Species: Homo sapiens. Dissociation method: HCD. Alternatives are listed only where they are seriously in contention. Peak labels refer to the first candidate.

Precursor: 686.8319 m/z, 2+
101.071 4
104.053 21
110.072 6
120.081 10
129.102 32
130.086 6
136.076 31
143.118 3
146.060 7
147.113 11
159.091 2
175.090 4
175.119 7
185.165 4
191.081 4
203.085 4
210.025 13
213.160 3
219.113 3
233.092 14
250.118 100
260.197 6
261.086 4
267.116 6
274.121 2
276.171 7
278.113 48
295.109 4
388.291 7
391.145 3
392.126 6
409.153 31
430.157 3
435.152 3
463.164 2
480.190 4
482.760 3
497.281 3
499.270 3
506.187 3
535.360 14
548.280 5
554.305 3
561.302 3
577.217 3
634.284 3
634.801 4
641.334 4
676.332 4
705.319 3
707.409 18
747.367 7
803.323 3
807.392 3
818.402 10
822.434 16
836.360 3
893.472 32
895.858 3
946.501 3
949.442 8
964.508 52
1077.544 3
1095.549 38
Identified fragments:
147.11,y1 +K
260.20,y2 +I
388.29,y3 +K
535.36,y4 +F
707.41,y6 +GD
822.43,y7 +D
893.47,y8 +A
964.51,y9 +A
482.76,y9++
1095.55,y10 +M
548.28,y10++
278.11,b2 +NY
409.15,b3 +M
480.19,b4 +A
129.10,y1-H2O
130.09,y1-NH3
946.50,y9-H2O
1077.54,y10-H2O
261.09,b2-NH3
391.15,b3-H2O
392.13,b3-NH3
463.16,b4-NH3
250.12,a2
175.09,int(MA-CO)
203.09,int(MA)
267.12,int(YM-CO)
274.12,int(MAA)
276.17,int(FK)
295.11,int(YM)
435.15,int(DGDF)
104.05,immonium M
120.08,immonium F
136.08,immonium Y
Putative IDs:
- NYMAADGDFKIK 99%
Molecular formula: C61H93N15O19S
Explained intensity: 79%
Precursor neutral mass: 1371.649 Da